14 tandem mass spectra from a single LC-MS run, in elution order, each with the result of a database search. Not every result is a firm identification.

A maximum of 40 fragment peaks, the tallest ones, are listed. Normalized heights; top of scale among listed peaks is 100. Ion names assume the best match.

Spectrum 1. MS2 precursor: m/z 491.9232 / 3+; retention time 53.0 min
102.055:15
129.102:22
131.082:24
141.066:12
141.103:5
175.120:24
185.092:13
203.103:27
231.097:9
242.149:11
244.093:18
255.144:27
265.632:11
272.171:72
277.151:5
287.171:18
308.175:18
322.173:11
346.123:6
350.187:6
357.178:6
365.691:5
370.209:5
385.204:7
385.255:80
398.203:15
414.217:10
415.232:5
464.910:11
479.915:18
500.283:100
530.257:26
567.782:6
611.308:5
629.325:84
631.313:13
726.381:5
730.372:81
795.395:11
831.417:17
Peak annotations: imm. E 102.06, a(1) 131.08, y(1) 175.12, int. TT-H2O 185.09, int. TT 203.10, int. TE 231.10, int. QD 244.09, y(2)-NH3 255.14, b(4)^2 265.63, y(2) 272.17, b(2) 287.17, b(5)^2 322.17, int. TED 346.12, y(6)-NH3^2 357.18, y(6)^2 365.69, y(3) 385.26, b(3)-NH3 398.20, b(7)-H2O^2 414.22, b(3) 415.23, y(4) 500.28, b(4) 530.26, y(5)-H2O 611.31, y(5) 629.33, b(6)-H2O 726.38, y(6) 730.37, y(7) 831.42
Rank 1: (cam)-TKQDLTTEDIPR (confidence 50%); or TK(cam)QDLTTEDIPR (confidence 20%); or other (confidence 30%)
Too few site-determining ions to place the modification firmly.
Observed mass: 1472.748 Da

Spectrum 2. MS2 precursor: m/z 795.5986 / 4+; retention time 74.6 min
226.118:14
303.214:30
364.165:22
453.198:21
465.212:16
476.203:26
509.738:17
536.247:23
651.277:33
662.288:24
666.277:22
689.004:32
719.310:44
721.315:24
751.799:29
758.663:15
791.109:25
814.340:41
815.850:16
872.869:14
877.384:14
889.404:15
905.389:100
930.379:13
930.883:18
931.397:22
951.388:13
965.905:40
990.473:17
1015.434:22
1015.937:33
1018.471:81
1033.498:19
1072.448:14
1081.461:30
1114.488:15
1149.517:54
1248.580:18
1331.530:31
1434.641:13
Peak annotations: int. N(-nh3)K 226.12, y(3) 364.17, b(7)^2 453.20, y(4) 465.21, y(8)^2 476.20, b(8)^2 509.74, y(5) 536.25, y(6) 651.28, b(5) 662.29, y(12)-H2O^2 666.28, b(6) 719.31, y(14)-H2O^2 751.80, y(7) 814.34, y(15)-H2O^2 815.85, b(7) 905.39, y(17)^2 930.88, y(8) 951.39, a(8) 990.47, y(19)^2 1015.94, b(8) 1018.47, y(20)-H2O^2 1072.45, y(20)^2 1081.46, b(9) 1149.52, b(10) 1248.58, y(12)-H2O 1331.53, b(12) 1434.64
Rank 1: RFENDGWLMVADN(-nh3)KGNPDGEHYDATC(cam)GK (confidence 35%); or RFENDGWLMVADNKGN(-nh3)PDGEHYDATC(cam)GK (confidence 35%); or other (confidence 30%)
Too few site-determining ions to place the modification firmly.
Observed mass: 3178.365 Da

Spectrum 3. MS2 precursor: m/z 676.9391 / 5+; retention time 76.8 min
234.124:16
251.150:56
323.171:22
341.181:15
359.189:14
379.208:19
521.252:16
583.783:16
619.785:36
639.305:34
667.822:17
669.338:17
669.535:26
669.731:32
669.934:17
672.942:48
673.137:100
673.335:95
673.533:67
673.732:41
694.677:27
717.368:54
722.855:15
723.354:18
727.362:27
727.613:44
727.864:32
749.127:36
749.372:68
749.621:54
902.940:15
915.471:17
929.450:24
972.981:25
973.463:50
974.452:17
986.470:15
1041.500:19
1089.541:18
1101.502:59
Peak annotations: b(11)-H2O^2 583.78, p-H2O^5 672.94, p-NH3^5 673.14, p-NH3^5+i 673.34, p-NH3^5+2i 673.53, p-NH3^5+3i 673.73, y(17)^3 694.68, y(6)-NH3 749.37, y(15)^2 915.47, y(16)^2 972.98, y(17)^2 1041.50, y(8) 1089.54
Rank 1: QGTVSPTHYNVIHDTTGLRPDHWQQLSYK picked at isotope +2 (confidence 55%); or other (confidence 45%)
Observed mass: 3379.659 Da (M+2 peak)

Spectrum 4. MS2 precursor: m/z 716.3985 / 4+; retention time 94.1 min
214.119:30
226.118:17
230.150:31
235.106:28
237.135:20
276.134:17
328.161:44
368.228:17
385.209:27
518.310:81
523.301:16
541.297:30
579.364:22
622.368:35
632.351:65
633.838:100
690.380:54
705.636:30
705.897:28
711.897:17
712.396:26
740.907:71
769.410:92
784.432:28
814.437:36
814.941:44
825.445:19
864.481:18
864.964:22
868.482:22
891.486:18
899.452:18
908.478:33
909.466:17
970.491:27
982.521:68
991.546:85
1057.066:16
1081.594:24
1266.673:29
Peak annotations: int. VN 214.12, int. HV 237.14, b(3)-H2O 368.23, y(6)^2 385.21, y(4) 518.31, b(4) 523.30, y(9)^2 541.30, b(5) 622.37, y(5) 632.35, y(11)^2 633.84, y(12)^2 690.38, p-H2O^4 711.90, y(13)^2 740.91, y(6) 769.41, y(14)^2 814.44, y(14)^2+i 814.94, y(15)^2 864.96, y(7) 868.48, y(16)^2 908.48, y(8) 982.52, y(19)^2 1057.07, y(9) 1081.59, y(11) 1266.67
Rank 1: (carb)-TKLHVKPSISTFTLGQVNVHNPFVR (confidence 60%); or TK(carb)LHVKPSISTFTLGQVNVHNPFVR (confidence 5%); or other (confidence 35%)
Too few site-determining ions to place the modification firmly.
Observed mass: 2861.565 Da

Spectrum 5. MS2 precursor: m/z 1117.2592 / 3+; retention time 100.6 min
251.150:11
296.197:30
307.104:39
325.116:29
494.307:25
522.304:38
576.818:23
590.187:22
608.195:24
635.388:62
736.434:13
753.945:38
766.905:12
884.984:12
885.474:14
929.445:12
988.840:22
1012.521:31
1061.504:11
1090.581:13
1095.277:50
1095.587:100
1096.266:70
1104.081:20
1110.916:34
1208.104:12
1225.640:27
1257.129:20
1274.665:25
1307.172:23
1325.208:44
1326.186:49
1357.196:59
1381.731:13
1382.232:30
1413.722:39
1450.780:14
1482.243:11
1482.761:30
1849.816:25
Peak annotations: b(3)-H2O 296.20, a(5) 494.31, b(5) 522.30, y(9)^2 576.82, b(6) 635.39, b(7) 736.43, y(12)^2 753.95, y(14)^2 884.98, p-NH3^3 1110.92, y(20)^2 1257.13, y(22)^2 1357.20, y(23)-CH4SO^2 1381.73, y(23)-CH4SO^2+i 1382.23, y(23)^2 1413.72, y(24)^2 1482.24
Rank 1: VTLAHLTVVQELC(cam)DM(ox)DLLKTPEHFPIRR picked at isotope +2 (confidence 90%)
Formula: C148H243N41O43S2 | Monoisotopic mass: 3346.7530 Da | Backbone bonds with an ion: 8 of 27 | Protein match: Vitellogenin (NEMVEDRAFT_v1g205229, A7S177) | Observed mass: 3348.756 Da (M+2 peak)

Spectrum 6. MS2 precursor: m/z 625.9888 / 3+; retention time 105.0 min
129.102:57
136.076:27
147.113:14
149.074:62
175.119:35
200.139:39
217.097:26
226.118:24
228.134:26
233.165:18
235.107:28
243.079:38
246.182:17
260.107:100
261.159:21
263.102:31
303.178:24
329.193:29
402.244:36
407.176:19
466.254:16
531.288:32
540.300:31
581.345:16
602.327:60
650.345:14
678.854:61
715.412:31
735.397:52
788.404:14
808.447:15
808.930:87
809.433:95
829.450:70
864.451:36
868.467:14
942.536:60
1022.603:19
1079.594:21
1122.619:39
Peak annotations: no ion series assigned
Rank 1: none found
Observed mass: 1874.945 Da

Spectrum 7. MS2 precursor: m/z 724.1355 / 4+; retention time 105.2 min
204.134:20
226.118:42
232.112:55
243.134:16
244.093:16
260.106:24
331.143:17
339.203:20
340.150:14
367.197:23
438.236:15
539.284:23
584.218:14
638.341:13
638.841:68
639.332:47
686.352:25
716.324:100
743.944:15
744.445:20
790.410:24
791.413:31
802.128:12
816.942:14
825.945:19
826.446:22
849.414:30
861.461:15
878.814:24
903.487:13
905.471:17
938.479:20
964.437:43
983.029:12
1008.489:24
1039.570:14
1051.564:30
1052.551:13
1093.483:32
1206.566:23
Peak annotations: no ion series assigned
Rank 1: no reliable match
Observed mass: 2892.513 Da

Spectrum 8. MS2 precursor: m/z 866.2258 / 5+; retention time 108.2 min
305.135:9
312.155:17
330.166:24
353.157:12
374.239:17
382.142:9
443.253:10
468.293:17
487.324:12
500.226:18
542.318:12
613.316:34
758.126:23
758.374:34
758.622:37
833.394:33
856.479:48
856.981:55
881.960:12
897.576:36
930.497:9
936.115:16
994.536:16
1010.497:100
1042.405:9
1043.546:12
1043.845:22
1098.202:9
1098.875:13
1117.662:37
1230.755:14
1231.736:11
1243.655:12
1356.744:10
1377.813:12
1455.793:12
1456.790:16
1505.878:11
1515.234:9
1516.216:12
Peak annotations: b(3)-H2O 312.16, b(3) 330.17, int. SMY 382.14, b(4) 443.25, b(5) 542.32, y(14)^2 881.96, y(16)^2 994.54, y(24)^3 1010.50, y(24)^2 1515.23
Rank 1: LSELVLC(cam)SMYVPQC(cam)QDEHFPKPVLPC(cam)RPVC(cam)YQFVK picked at isotope +3 (confidence 60%); or other (confidence 40%)
Observed mass: 4326.093 Da (M+3 peak)

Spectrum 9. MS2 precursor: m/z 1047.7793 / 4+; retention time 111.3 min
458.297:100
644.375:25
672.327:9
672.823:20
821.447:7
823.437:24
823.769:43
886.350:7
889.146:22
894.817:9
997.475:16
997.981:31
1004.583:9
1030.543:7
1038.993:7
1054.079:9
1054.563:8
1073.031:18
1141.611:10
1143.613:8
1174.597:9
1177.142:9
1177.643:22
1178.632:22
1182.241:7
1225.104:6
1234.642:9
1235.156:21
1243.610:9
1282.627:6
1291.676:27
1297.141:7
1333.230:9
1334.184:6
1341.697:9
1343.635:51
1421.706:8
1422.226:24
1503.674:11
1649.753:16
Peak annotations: y(4) 458.30, y(5) 644.38, y(11)^2 672.33, y(11)^2+i 672.82, b(7) 821.45, b(23)^3 823.77, b(20)^2 1054.56, b(22)^2 1177.64, b(11) 1178.63, b(23)^2 1235.16, b(33)^3 1243.61, b(24)^2 1291.68, b(25)-H2O^2 1333.23, y(11) 1343.64, b(26)^2 1422.23, y(12) 1503.67
Rank 1: KPLGYVYGN(deam)GKPTAPIHLEAFVDLTC(cam)PDC(cam)QQAWPTIK picked at isotope +2 (confidence 85%); or KPLGYVYGNGKPTAPIHLEAFVDLTC(cam)PDC(cam)QQAWPTIK picked at isotope +3 (confidence 5%)
Deamidation and a 13C precursor both add about 1 Da.
Formula: C191H289N47O55S2 | Monoisotopic mass: 4185.0704 Da | Backbone bonds with an ion: 10 of 36 | Protein match: Thioredoxin-like fold domain-containing protein (NEMVEDRAFT_v1g237062, A7SA71) | Observed mass: 4187.088 Da (M+2 peak)

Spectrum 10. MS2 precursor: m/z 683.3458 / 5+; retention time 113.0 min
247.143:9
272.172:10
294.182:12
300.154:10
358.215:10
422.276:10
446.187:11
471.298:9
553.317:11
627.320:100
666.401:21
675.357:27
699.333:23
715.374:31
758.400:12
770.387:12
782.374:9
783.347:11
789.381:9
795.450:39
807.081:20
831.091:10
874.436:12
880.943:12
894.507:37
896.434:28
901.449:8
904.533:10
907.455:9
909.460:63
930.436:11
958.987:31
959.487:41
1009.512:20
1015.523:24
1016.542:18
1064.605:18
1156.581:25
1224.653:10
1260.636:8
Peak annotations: y(2) 294.18, y(3) 422.28, b(4) 446.19, y(4) 553.32, y(5) 666.40, y(13)-NH3^2 770.39, y(6) 795.45, y(7) 894.51, y(9) 1064.61, y(10) 1224.65
Rank 1: TSQEVFVMAPHSKDPSIQGFC(cam)GIVEIMKFK picked at isotope +2 (confidence 90%)
Formula: C153H240N38O44S3 | Monoisotopic mass: 3409.6873 Da | Backbone bonds with an ion: 9 of 29 | Protein match: Vitellogenin (NEMVEDRAFT_v1g205229, A7S177) | Observed mass: 3411.693 Da (M+2 peak)

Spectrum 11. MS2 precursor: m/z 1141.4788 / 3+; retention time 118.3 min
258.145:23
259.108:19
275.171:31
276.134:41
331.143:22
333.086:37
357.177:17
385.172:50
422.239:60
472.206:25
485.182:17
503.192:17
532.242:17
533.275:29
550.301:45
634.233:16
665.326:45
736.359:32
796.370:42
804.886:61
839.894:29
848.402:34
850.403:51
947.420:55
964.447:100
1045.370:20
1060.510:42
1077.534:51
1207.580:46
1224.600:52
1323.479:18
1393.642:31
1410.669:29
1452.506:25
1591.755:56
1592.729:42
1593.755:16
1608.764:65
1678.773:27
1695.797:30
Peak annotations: y(2)-NH3 258.15, y(2) 275.17, int. FQ 276.13, b(3) 331.14, int. C(cam)GD 333.09, int. PTGE 385.17, y(3) 422.24, b(5)-H2O 485.18, b(5) 503.19, int. PTGEF 532.24, y(4)-NH3 533.28, y(4) 550.30, b(6) 634.23, y(5) 665.33, y(6) 736.36, y(14)-NH3^2 796.37, y(14)^2 804.89, y(15)-NH3^2 839.89, y(15)^2 848.40, y(7) 850.40, y(8)-NH3 947.42, y(8) 964.45, b(10) 1045.37, y(9)-NH3 1060.51, y(9) 1077.53, y(10)-NH3 1207.58, y(10) 1224.60, y(12)-NH3 1393.64, y(12) 1410.67, b(13) 1452.51, y(14) 1608.76, y(15)-NH3 1678.77, y(15) 1695.80
Rank 1: GLC(cam)GDMN(-nh3)GEQYDEFQSPTGEFLNNADQFQK (confidence 55%); or GLC(cam)GDMNGEQ(-nh3)YDEFQSPTGEFLNNADQFQK (confidence 20%); or other (confidence 25%)
Too few site-determining ions to place the modification firmly.
Observed mass: 3421.415 Da

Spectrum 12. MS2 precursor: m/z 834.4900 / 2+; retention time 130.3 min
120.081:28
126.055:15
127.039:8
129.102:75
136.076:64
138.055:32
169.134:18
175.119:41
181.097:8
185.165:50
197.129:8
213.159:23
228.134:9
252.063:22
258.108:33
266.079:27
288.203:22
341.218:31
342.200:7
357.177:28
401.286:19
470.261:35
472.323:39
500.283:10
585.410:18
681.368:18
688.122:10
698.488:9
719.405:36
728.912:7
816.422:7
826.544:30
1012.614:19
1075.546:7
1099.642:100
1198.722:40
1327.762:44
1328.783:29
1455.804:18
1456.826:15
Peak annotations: y(1) 175.12, a(2) 185.17, b(2) 213.16, int. VQ 228.13, int. QE 258.11, y(2) 288.20, b(3) 341.22, int. VQE 357.18, y(3) 401.29, b(4) 470.26, y(4) 472.32, y(5) 585.41, y(6) 698.49, y(12)-H2O^2 719.41, y(7) 826.54, y(8) 1012.61, y(9) 1099.64, y(10) 1198.72, y(11) 1327.76, y(12) 1455.80
Rank 1: IVQEVSE(cam)QLIALLR (confidence 90%)
Formula: C74H130N20O23 | Monoisotopic mass: 1666.9618 Da | Backbone bonds with an ion: 12 of 13 | Protein match: Vitellogenin (NEMVEDRAFT_v1g205229, A7S177) | Observed mass: 1666.965 Da

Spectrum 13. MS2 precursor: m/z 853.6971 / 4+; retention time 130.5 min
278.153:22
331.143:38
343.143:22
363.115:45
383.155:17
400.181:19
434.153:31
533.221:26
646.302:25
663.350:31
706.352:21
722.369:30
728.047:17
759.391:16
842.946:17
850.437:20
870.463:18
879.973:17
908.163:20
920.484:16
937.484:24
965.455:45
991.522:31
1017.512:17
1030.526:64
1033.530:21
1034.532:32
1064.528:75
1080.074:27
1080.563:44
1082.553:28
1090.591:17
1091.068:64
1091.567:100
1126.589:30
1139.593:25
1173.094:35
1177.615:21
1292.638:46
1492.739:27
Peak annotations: y(2) 278.15, int. C(cam)AV 331.14, b(3) 363.12, b(4) 434.15, b(5) 533.22, b(6) 646.30, y(5) 663.35, b(7) 759.39, b(22)^3 850.44, y(17)-H2O^2 1034.53
Rank 1: MAC(cam)AVLLLDK(carb)APTFHHM(ox)QVLVNTVKQEMK (confidence 15%); or MAC(cam)AVLLLDK(carb)AP(ox)TFHHMQVLVNTVKQEMK (confidence 10%); or MAC(cam)AVLLLDK(carb)APTFH(ox)HMQVLVNTVKQEMK (confidence 5%); or other (confidence 70%)
Too few site-determining ions to place the modification firmly.
Observed mass: 3410.759 Da

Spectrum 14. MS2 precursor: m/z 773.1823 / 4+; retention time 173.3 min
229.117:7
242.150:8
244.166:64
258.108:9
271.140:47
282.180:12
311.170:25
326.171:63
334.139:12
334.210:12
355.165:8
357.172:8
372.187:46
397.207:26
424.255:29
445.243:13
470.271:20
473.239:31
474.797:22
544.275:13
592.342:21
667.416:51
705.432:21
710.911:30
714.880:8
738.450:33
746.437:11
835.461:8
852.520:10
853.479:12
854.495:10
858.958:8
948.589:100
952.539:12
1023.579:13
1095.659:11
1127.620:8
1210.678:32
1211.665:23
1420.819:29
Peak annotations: int. ID 229.12, int. AAV 242.15, y(2) 244.17, int. ADA 258.11, b(3) 271.14, int. PLA 282.18, int. APAA 311.17, int. PID 326.17, int. FAD 334.14, y(7)^2 334.21, b(4)-NH3 355.17, b(4) 372.19, int. APID 397.21, int. PAAAI 424.26, int. PIDF 473.24, y(10)^2 474.80, y(7) 667.42, y(14)^2 710.91, y(8) 738.45, y(15)^2 746.44, b(9)-H2O 835.46, b(9) 853.48, y(10) 948.59, b(10) 952.54, b(11) 1023.58, y(11) 1095.66, y(12) 1210.68, y(14) 1420.82
Rank 1: NGVTPLASIVAFADAAVAPIDFPIAPAAAIPK picked at isotope +1 (confidence 90%)
Formula: C145H230N34O40 | Monoisotopic mass: 3087.7009 Da | Backbone bonds with an ion: 13 of 31 | Protein match: acetyl-CoA C-acetyltransferase (NEMVEDRAFT_v1g239738, A7RPB4) | Observed mass: 3088.700 Da (M+1 peak)

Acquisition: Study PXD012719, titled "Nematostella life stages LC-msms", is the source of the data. Sample origin: Nematostella vectensis. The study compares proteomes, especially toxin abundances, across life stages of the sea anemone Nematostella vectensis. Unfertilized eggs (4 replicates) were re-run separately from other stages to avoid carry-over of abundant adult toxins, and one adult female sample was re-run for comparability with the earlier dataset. The peptides come from proteins digested with trypsin. MS2 spectra: HCD, acquired on Q Exactive.